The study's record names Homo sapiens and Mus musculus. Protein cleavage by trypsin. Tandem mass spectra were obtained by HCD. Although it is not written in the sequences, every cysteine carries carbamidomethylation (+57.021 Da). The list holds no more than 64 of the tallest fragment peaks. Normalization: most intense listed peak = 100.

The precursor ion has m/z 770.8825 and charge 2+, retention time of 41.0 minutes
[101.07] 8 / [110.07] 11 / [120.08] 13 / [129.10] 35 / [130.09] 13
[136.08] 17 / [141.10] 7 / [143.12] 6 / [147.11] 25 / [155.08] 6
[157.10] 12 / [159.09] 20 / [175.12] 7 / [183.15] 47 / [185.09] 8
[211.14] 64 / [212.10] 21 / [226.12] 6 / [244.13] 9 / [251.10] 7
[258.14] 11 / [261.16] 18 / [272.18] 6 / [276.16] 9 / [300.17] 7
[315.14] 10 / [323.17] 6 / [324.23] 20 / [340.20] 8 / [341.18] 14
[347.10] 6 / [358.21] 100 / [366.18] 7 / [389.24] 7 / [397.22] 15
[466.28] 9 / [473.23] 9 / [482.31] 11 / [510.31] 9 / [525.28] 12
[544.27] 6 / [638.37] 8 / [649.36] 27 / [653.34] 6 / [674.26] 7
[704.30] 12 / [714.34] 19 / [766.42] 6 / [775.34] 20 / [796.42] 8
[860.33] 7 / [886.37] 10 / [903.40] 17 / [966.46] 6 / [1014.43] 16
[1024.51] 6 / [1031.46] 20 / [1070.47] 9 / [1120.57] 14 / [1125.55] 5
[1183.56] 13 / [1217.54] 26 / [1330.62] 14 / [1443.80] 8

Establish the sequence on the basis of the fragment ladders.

For precursor m/z 770.8825 and charge 2+: neutral mass 1539.750 Da.

y series, C-terminal residue first, counted from water plus a proton (19.018):
y1 147.11: +128.09 = K
y2 261.16: +114.05 = N
y3 358.21: +97.05 = P
y4 473.23: +115.02 = D
y5 544.27: +71.04 = A
y6 704.30: +160.03 = C(+57.02)
y7 775.34: +71.04 = A
y8 903.40: +128.06 = Q
y9 1031.46: +128.06 = Q
y10 1217.54: +186.08 = W
y11 1330.62: +113.08 = L/I
From the final y ion to the whole peptide (MH+): 210.14 = tentatively L/I + P, order unknown

b ions: N-terminus first, starting mass one proton (1.007):
b2 211.14: +210.13 = tentatively L/I + P, order unknown
b3 324.23: +113.09 = L/I
b4 510.31: +186.08 = W
b5 638.37: +128.06 = Q
b6 766.42: +128.05 = Q
b(n) 1183.56: +417.14 = unidentified residues
Delta mass, final b ion to full peptide (MH+ minus water): 339.19 = unidentified residues

So far the sequence reads [210.13 Da]LWQQACADPNK, with masses in place of the unread parts. Any L could be I.

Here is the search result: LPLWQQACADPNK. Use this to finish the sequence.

210.13 Da is LP, whose residues add up to 210.137.
Its calculated mass is 1539.750 Da, and the precursor gives 1539.750.

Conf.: 99%
Marked peaks: 147.11 y1 +K, 261.16 y2 +N, 358.21 y3 +P, 473.23 y4 +D, 544.27 y5 +A, 704.30 y6 +C, 775.34 y7 +A, 903.40 y8 +Q, 1031.46 y9 +Q, 1217.54 y10 +W, 1330.62 y11 +L, 714.34 y12++ +P, 211.14 b2 +LP, 324.23 b3 +L, 510.31 b4 +W, 638.37 b5 +Q, 766.42 b6 +Q, 1183.56 b10, 129.10 y1-H2O, 130.09 y1-NH3, 244.13 y2-NH3, 340.20 y3-H2O, 341.18 y3-NH3, 886.37 y8-NH3, 1014.43 y9-NH3, 183.15 a2, 482.31 a4, 212.10 int(PN), 272.18 int(LW-CO), 300.17 int(LW), 315.14 int(WQ), 347.10 int(CAD), 397.22 int(PLW), 525.28 int(PLWQ), 653.34 int(PLWQQ), 101.07 immonium Q, 159.09 immonium W